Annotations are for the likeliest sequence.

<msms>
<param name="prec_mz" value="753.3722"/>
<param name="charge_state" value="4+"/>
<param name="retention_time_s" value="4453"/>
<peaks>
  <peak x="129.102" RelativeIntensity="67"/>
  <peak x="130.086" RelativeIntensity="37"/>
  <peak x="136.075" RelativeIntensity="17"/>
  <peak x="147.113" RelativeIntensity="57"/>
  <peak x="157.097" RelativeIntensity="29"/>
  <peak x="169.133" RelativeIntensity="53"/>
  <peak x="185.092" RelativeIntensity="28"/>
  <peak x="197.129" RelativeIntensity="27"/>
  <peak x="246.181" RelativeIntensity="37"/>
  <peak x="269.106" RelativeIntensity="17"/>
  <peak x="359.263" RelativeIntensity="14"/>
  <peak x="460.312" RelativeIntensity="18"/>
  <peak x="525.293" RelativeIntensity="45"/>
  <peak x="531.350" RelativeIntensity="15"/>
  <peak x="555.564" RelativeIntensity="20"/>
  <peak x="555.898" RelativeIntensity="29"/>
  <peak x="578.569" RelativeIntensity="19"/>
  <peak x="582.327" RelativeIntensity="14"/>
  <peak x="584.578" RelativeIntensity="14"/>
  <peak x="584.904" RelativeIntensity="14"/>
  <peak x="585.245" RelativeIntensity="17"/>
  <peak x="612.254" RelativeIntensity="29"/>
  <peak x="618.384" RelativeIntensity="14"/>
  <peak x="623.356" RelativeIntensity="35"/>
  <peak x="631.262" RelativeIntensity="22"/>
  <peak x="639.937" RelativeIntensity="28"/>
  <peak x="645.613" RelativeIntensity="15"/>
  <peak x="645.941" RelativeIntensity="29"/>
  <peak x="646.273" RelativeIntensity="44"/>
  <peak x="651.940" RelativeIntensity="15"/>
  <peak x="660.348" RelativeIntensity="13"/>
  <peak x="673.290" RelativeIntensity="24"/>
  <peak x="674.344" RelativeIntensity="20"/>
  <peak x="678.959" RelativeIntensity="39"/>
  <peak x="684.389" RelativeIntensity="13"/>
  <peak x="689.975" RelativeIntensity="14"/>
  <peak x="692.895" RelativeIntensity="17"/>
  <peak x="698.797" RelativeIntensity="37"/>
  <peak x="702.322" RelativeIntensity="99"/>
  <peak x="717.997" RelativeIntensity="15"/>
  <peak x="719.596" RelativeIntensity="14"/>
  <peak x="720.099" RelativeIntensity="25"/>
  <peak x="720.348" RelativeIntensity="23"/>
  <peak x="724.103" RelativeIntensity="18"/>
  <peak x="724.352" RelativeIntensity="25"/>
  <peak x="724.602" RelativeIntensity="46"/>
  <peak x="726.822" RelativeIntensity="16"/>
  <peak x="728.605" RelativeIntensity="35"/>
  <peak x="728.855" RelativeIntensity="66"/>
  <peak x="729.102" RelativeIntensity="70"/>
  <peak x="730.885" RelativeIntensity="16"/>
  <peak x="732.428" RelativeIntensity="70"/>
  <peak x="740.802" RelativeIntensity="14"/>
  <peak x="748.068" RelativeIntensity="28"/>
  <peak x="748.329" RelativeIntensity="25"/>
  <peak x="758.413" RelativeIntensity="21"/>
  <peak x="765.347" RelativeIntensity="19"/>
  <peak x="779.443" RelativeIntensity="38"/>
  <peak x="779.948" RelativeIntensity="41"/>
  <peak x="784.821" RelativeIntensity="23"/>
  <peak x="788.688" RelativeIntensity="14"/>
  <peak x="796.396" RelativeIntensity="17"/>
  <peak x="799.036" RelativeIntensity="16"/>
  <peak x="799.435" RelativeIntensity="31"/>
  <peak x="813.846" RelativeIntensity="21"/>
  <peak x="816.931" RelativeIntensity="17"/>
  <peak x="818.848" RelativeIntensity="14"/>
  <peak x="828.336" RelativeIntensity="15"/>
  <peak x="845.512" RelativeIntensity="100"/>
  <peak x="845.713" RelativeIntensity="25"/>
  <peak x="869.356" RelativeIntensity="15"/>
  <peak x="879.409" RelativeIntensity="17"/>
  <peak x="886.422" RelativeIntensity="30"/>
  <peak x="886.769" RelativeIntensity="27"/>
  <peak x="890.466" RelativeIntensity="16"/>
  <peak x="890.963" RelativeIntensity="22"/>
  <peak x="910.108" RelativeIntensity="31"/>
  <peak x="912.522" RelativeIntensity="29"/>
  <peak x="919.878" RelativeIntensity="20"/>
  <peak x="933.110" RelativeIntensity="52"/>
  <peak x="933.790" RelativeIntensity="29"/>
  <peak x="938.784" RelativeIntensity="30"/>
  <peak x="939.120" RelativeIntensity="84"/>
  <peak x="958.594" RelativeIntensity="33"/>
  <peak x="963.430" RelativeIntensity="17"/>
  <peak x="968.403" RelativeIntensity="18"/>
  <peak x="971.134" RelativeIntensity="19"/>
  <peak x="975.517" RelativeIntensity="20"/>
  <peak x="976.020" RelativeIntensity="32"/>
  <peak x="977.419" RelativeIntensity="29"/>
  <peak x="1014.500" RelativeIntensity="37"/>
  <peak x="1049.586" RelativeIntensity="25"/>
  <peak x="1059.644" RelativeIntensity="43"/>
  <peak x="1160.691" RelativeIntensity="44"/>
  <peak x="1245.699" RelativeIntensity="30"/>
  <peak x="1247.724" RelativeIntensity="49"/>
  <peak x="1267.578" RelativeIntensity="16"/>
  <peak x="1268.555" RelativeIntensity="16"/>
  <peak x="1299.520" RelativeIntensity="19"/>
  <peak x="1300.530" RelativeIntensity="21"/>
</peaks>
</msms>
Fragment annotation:
- y1-H2O, 129.102
- y1-NH3, 130.086
- Imm-Y, 136.075
- y1, 147.113
- a2, 169.133
- b2, 197.129
- y2, 246.181
- y3, 359.263
- y4, 460.312
- y5, 531.350
- y6, 618.384
- y13-NH3^2, 684.389
- y13^2, 692.895
- y27^4, 728.605
- y27^4 iso1, 728.855
- y27^4 iso2, 729.102
- y7, 732.428
- b14^2, 748.329
- y14^2, 758.413
- b15^2, 813.846
- y8, 845.512
- y26^3, 938.784
- y26^3 iso1, 939.120
- y9, 958.594
- y27^3, 971.134
- y10, 1059.644
- y11, 1160.691
- y12, 1247.724
- b24-NH3^2, 1267.578
Peptide: VPSANSSGMERTYDMHSTTIINSATLVK
How sure: confident
Modifications: none | Elemental formula: C126H208N36O45S2 | Matched intensity: 39% | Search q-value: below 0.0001 | Species: Trichoplusia ni | Order not fixed by the main ion series: S3-D14

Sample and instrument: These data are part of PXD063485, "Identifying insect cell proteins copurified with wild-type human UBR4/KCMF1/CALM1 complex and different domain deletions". This one is from Trichoplusia ni. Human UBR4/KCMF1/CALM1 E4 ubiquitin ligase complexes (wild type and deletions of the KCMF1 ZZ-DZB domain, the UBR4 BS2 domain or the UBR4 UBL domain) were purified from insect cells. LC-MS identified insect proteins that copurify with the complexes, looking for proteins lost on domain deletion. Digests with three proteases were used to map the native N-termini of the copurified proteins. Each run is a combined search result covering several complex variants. Conditions of this sample: strain: High Five cells; material: purified recombinant human UBR4/KCMF1/CALM1 complex with copurified insect proteins; extract: HisTrap affinity and size-exclusion purification. Peptides were generated by digestion with trypsin. The instrument was Orbitrap Exploris 480, and the fragmentation method was HCD.